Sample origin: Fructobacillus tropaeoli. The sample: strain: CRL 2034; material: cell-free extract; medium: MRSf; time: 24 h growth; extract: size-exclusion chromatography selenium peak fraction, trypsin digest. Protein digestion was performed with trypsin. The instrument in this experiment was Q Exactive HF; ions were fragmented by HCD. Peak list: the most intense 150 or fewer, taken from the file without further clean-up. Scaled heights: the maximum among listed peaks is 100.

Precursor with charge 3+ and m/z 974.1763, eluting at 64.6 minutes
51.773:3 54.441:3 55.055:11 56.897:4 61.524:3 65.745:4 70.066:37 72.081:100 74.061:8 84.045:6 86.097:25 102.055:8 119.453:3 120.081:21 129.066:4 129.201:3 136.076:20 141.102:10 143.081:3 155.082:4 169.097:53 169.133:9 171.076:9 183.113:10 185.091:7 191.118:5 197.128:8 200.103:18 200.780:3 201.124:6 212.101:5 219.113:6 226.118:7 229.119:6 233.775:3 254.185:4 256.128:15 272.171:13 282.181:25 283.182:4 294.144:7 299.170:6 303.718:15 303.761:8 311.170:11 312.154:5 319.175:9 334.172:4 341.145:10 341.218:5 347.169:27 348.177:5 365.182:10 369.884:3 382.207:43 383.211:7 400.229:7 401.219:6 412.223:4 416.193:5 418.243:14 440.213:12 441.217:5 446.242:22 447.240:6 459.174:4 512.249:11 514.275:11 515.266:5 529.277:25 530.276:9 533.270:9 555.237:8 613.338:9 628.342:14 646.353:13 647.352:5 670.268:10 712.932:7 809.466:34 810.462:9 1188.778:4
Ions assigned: 72.08 is imm. V; 169.10 is internal-PA; 70.07 is imm. P; 809.47 is y7+; 347.17 is b4+; 86.10 is imm. L/I; 282.18 is internal-PAL; 446.24 is b5+; 120.08 is imm. F; 200.10 is b3+; 256.13 is internal-SPA; 418.24 is a5+; 628.34 is b7-H2O+; 272.17 is y2+; 646.35 is b7+; 440.21 is internal-PQDV; 514.28 is y4+; 341.15 is internal-PQD; 670.27 is internal-PQDVDD; 141.10 is internal-PA-CO; 183.11 is internal-SL-H2O; 613.34 is y5+; 533.27 is b6+; 319.18 is a4+; 169.13 is internal-PV-CO; 810.46 is y7+ isotope; 555.24 is internal-PQDVD; 197.13 is internal-PV; 74.06 is imm. T; 102.06 is imm. E; 400.23 is y3+; 226.12 is internal-PQ; 185.09 is internal-SP; 229.12 is internal-VE; 201.12 is internal-SL; 219.11 is internal-AF; 84.05 is imm. E-H2O; 647.35 is b7+ isotope; 515.27 is b6-H2O+; 191.12 is internal-AF-CO; 441.22 is internal-PQDV isotope; 129.07 is b2+; 283.18 is internal-PAL isotope; 459.17 is internal-DDVE; 143.08 is internal-AA
Peptide: GAAFVSLPQDVDDVEVTSPALPVVNQPR, fairly confident
Backbone bonds with an ion: 11 of 27
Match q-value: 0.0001
Organism: Fructobacillus tropaeoli
Measured neutral mass: 2919.507 Da
Order not shown by the fragments: G1-A2, P8-L21, P22-V23, P27-R28